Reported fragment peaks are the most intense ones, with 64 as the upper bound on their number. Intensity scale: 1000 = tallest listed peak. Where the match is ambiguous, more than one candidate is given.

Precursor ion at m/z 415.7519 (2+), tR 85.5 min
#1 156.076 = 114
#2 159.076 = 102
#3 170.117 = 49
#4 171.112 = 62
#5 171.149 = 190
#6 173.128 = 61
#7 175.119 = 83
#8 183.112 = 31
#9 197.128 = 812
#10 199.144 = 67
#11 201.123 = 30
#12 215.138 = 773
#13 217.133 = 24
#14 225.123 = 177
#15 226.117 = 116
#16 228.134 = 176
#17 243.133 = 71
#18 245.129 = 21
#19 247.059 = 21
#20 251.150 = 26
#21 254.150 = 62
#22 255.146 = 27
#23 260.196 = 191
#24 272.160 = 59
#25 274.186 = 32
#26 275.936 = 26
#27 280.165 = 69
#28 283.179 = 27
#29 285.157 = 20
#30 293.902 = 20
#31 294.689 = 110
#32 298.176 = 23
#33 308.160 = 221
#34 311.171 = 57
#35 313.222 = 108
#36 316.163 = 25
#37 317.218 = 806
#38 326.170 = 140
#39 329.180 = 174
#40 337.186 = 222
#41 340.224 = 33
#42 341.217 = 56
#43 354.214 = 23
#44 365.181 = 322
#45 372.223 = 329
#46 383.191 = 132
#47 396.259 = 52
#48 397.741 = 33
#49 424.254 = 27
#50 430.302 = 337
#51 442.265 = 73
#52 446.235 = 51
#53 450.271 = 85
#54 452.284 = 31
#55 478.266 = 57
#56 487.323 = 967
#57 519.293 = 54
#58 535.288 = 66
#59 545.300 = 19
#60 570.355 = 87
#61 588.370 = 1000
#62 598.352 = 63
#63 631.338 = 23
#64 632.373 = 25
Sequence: ELTGLGLK (very strong)
Theoretical neutral mass: 829.4909 Da
Share of listed intensity explained: 59%
Bonds covered: 5 of 7
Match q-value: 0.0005
Protein: Large ribosomal subunit protein bL12 (rplL, Q9HWC8)
Observed mass: 829.489 Da
Residues whose order the peaks leave open: E1-L2, L7-K8
Marked peaks:
159.076: internal-TG
171.112: internal-GL
215.138: a2
225.123: b2-H2O
228.134: internal-GLG
243.133: b2
254.150: internal-LTG-H2O
260.196: y2
272.160: internal-LTG
294.689: y6 2+
317.218: y3
326.170: b3-H2O
329.180: internal-TGLG
341.217: internal-GLGL
383.191: b4-H2O
430.302: y4
487.323: y5
570.355: y6-H2O
588.370: y6

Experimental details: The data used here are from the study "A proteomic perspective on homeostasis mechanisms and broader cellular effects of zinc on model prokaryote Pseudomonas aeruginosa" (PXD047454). Organism of origin: Pseudomonas aeruginosa PAO1. Sample details: material: cells; medium: M9 minimal medium; time: 16 h (mid-log phase). Proteins were subjected to digestion with trypsin. Which instrument? Q Exactive.